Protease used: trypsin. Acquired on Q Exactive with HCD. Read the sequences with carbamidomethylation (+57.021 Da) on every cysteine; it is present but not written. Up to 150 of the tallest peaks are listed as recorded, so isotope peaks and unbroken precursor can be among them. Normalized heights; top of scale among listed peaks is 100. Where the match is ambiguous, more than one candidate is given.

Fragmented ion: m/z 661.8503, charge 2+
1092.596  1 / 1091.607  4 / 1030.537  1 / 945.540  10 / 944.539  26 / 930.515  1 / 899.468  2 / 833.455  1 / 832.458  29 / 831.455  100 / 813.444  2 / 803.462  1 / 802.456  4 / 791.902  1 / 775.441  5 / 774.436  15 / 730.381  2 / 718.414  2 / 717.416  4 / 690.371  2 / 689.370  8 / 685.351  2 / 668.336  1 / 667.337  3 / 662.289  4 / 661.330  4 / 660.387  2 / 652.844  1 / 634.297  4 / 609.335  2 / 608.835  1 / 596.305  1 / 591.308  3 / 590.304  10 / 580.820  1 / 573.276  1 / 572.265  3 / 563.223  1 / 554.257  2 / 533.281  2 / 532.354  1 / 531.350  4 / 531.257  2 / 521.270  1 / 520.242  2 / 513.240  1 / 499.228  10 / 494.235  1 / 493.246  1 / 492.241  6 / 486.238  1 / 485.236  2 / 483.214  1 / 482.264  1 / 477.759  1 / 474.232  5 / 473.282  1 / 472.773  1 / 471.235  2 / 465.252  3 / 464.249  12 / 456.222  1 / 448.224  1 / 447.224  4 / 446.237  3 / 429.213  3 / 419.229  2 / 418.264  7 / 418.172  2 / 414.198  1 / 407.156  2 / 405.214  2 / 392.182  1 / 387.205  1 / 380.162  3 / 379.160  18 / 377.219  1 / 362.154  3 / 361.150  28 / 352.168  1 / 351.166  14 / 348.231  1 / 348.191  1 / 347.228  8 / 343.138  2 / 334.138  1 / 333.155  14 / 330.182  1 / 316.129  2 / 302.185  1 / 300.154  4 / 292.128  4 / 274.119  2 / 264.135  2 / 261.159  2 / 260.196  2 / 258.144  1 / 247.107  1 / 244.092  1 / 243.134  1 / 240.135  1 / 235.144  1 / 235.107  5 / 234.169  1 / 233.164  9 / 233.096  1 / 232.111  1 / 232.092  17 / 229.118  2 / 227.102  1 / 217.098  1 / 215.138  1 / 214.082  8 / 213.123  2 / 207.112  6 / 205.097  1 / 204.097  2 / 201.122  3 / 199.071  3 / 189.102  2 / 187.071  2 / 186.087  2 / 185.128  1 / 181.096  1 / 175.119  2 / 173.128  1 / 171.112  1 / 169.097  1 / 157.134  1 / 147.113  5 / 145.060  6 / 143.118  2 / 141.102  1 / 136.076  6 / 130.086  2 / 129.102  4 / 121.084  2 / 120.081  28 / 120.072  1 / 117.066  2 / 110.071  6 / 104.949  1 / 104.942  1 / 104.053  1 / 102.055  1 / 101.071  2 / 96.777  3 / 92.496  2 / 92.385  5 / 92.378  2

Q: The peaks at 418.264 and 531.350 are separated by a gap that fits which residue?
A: The match is leucine or isoleucine (L/I): gap 113.086, residue mass 113.084.

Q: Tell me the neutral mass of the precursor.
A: 1321.686 Da, the result of (m/z minus 1.00728) times 2.

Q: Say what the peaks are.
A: [(147.113, "y(1)"), (260.196, "y(2)"), (347.228, "y(3)"), (418.264, "y(4)"), (531.350, "y(5)"), (717.416, "y(7)"), (774.436, "y(8)"), (831.455, "y(9)"), (944.539, "y(10)"), (472.773, "y(10) 2+"), (1091.607, "y(11)"), (145.060, "b(2)"), (232.092, "b(3)"), (379.160, "b(4)"), (492.241, "b(5)"), (129.102, "y(1)-H2O"), (130.086, "y(1)-NH3"), (813.444, "y(9)-H2O"), (580.820, "y(12)-H2O 2+"), (214.082, "b(3)-H2O"), (361.150, "b(4)-H2O"), (474.232, "b(5)-H2O"), (531.257, "b(6)-H2O"), (117.066, "a(2)"), (204.097, "a(3)"), (351.166, "a(4)"), (464.249, "a(5)"), (652.844, "precursor-H2O 2+"), (143.118, "internal-IG-CO"), (157.134, "internal-LA-CO"), (171.112, "internal-IG"), (173.128, "internal-SL-CO"), (185.128, "internal-LA"), (187.071, "internal-GE"), (201.122, "internal-SL"), (207.112, "internal-SF-CO"), (215.138, "internal-EL-CO"), (217.098, "internal-SF-H2O"), (233.164, "internal-FI-CO"), (235.107, "internal-SF"), (243.134, "internal-EL"), (244.092, "internal-GGE"), (261.159, "internal-FI"), (274.119, "internal-GSF-H2O"), (292.128, "internal-GSF"), (300.154, "internal-GEL"), (330.182, "internal-SFI-H2O"), (348.191, "internal-SFI"), (405.214, "internal-GSFI"), (102.055, "Imm-E"), (120.081, "Imm-F"), (121.084, "Imm-F iso1"), (233.096, "b(3) iso1"), (234.169, "internal-FI-CO iso1"), (348.231, "y(3) iso1"), (352.168, "a(4) iso1"), (362.154, "b(4)-H2O iso1"), (380.162, "b(4) iso1"), (465.252, "a(5) iso1"), (493.246, "b(5) iso1"), (532.354, "y(5) iso1"), (718.414, "y(7) iso1"), (775.441, "y(8) iso1"), (832.458, "y(9) iso1"), (833.455, "y(9) iso2"), (945.540, "y(10) iso1")]

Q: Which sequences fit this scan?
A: SGSFIGGGELASLK, very strong, 99%

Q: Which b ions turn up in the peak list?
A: b2, b3, b4 and b5.

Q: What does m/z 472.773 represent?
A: What appears at m/z 472.773 is y(10) 2+, namely the last 10 residues (IGGGELASLK), charge 2+.

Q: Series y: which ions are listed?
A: y1, y2, y3, y4, y5, y7, y8, y9, y10 and y11.

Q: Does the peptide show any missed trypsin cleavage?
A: Count: 0.